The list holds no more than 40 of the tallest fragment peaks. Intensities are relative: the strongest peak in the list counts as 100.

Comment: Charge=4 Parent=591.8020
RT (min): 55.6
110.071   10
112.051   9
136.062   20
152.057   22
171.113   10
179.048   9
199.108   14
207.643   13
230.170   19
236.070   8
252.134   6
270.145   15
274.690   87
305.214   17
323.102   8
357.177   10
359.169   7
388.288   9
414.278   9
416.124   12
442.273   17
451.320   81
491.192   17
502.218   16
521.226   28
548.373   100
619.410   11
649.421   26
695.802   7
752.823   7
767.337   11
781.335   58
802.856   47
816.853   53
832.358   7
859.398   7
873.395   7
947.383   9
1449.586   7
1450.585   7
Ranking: {"(tmtpro)-HC(cam)DDDGRTENGALAPK(tmtpro)": "very strong, 99%"}
Formula: C85[13C]14H160N26[15N]4O34S | Monoisotopic mass: 2363.1785 Da | Precursor mass error: +0.2 ppm | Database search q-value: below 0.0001 | Order not fixed by the main ion series: C2-D3, G6-E9
Peak annotations:
mz,ion
451.320,y1
548.373,y2
274.690,y2 2+
619.410,y3
442.273,b1
359.169,b3 2+
832.358,b4
947.383,b5
695.802,b9 2+
752.823,b10 2+
502.218,b10 3+
781.335,b11 2+
521.226,b11 3+
816.853,b12 2+
873.395,b13 2+
414.278,a1
110.071,H immonium
305.214,tag ion

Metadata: Origin (species): Homo sapiens. Proteins were cut into peptides with trypsin. Note that the data were acquired on Orbitrap Exploris 480 with HCD fragmentation.